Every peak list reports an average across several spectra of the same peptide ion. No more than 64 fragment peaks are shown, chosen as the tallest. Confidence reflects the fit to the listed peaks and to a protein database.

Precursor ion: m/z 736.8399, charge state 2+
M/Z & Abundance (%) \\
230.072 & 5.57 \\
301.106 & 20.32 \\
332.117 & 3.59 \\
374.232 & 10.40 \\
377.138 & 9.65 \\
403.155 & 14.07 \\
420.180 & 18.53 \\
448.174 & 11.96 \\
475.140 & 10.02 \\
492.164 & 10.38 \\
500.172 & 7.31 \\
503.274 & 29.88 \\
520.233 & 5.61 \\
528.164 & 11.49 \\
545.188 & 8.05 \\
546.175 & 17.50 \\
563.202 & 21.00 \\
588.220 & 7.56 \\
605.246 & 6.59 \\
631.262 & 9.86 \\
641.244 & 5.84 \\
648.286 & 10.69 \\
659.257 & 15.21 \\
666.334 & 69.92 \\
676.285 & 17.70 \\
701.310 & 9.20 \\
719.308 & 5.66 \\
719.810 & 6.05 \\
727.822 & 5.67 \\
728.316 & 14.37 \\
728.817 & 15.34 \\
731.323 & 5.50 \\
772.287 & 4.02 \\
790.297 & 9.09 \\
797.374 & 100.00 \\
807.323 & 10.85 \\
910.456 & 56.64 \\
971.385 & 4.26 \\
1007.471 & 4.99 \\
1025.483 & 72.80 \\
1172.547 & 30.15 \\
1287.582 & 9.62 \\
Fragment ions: [(374.23, "y3"), (503.27, "y4"), (666.33, "y5"), (797.37, "y6"), (910.46, "y7"), (1025.48, "y8"), (1172.55, "y9"), (1287.58, "y10"), (701.31, "y11^2"), (301.11, "b3"), (448.17, "b4"), (563.20, "b5"), (676.29, "b6"), (807.32, "b7"), (1007.47, "y8-18"), (545.19, "b5-18"), (546.18, "b5-17"), (659.26, "b6-17"), (790.30, "b7-17"), (420.18, "a4"), (648.29, "a6"), (727.82, "p-18^2"), (728.32, "p-17^2"), (230.07, "internal NN[+0.9840]"), (377.14, "internal NN[+0.9840]F"), (492.16, "internal NN[+0.9840]FD"), (520.23, "internal YEQV"), (728.82, "p-17^2+i")]
Sequence: ANN[+0.9840]FDLMYEQVK (confidence 75%); AN[+0.9840]NFDLMYEQVK (confidence 20%)
Same sequence; the site is what is uncertain.

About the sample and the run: The sample derives from Zea mays. Fragmentation mode: CID.